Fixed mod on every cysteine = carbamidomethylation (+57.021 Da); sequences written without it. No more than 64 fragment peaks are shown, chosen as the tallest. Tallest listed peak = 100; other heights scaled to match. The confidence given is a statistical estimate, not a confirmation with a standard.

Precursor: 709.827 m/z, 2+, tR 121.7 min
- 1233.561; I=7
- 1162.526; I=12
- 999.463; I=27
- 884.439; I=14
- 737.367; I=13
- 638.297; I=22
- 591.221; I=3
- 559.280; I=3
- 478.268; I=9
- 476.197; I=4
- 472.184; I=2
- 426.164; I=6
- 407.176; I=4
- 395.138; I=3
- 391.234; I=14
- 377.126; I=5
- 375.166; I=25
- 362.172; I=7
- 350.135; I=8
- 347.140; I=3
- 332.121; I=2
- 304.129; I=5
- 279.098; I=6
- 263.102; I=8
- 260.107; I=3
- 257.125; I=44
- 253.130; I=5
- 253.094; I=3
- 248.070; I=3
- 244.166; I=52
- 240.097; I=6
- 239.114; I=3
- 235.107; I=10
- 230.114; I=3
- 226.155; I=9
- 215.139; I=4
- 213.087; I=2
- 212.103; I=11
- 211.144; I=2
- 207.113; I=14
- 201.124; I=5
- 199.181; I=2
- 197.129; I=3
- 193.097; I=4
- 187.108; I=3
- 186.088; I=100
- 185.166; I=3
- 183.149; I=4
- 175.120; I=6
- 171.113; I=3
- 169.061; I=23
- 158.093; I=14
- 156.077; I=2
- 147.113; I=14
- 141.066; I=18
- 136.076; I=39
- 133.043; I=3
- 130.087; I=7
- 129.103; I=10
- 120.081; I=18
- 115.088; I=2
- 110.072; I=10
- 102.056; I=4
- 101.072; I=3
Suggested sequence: ANAYDFVCSFPK (confidence 99%)
Formula: C65H91N15O19S; Theoretical neutral mass: 1417.6336 Da; Cleavages seen: 10 of 11; Observed mass: 1417.639 Da; Stretches of unproven order: A1-N2
Marked peaks: Imm-F at 120.08, y1-H2O at 129.10, y1-NH3 at 130.09, Imm-C(cam) at 133.04, Imm-Y at 136.08, y1 at 147.11, a2 at 158.09, b2-NH3 at 169.06, b2 at 186.09, internal AY-CO at 207.11, y2-H2O at 226.16, internal AY at 235.11, b3-H2O at 239.11, b3-NH3 at 240.10, y2 at 244.17, internal CS at 248.07, b3 at 257.13, internal VC at 260.11, internal DF at 263.10, internal YD at 279.10, internal VCS at 347.14, internal AYD at 350.14, internal DFV at 362.17, internal CSF-H2O at 377.13, y3 at 391.23, internal CSF at 395.14, internal FVC at 407.18, internal YDF at 426.16, y4 at 478.27, y5 at 638.30, y6 at 737.37, y7 at 884.44, y8 at 999.46, y9 at 1162.53, y10 at 1233.56

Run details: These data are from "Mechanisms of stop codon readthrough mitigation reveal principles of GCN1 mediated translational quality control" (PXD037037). Species listed for the study: Caenorhabditis elegans and Homo sapiens. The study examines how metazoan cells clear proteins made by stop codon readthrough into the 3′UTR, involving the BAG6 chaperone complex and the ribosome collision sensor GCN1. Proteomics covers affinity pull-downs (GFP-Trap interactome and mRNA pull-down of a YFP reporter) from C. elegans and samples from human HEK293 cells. Protease: trypsin. Mass spectrometer: Q Exactive HF. Fragmentation method: HCD.